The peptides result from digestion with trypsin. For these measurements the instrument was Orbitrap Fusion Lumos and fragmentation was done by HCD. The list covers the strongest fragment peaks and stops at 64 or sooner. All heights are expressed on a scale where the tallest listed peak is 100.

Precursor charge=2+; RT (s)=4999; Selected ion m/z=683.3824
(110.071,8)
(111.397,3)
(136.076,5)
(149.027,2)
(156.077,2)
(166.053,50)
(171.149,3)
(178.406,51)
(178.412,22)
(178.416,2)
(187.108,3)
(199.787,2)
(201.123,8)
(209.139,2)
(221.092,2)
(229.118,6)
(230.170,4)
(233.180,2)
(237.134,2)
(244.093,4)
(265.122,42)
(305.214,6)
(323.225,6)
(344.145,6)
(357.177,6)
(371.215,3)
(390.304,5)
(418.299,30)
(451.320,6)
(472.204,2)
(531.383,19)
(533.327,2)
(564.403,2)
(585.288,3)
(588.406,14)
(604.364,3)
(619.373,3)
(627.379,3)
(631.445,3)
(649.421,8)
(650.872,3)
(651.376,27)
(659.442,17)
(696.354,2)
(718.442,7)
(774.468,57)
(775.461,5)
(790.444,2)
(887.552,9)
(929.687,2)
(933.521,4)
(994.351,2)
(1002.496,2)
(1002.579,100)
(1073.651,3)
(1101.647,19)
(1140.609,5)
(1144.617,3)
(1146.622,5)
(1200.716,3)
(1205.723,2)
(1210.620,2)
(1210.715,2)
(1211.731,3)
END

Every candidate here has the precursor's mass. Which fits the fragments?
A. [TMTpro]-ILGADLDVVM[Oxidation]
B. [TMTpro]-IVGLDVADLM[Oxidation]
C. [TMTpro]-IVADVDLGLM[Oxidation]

Answer: A, [TMTpro]-ILGADLDVVM[Oxidation].

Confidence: very high
Peak labels: 166.053 is y1, 201.123 is y2-64, 229.118 is internal DL, 244.093 is internal GAD, 265.122 is y2, 305.214 is cleaved tag, 344.145 is internal DLD, 357.177 is internal LGAD, 390.304 is a1, 418.299 is b1, 531.383 is b2, 588.406 is b3, 631.445 is a4, 659.442 is b4, 774.468 is b5, 887.552 is b6, 1002.579 is b7, 1073.651 is a8, 1101.647 is b8, 1200.716 is b9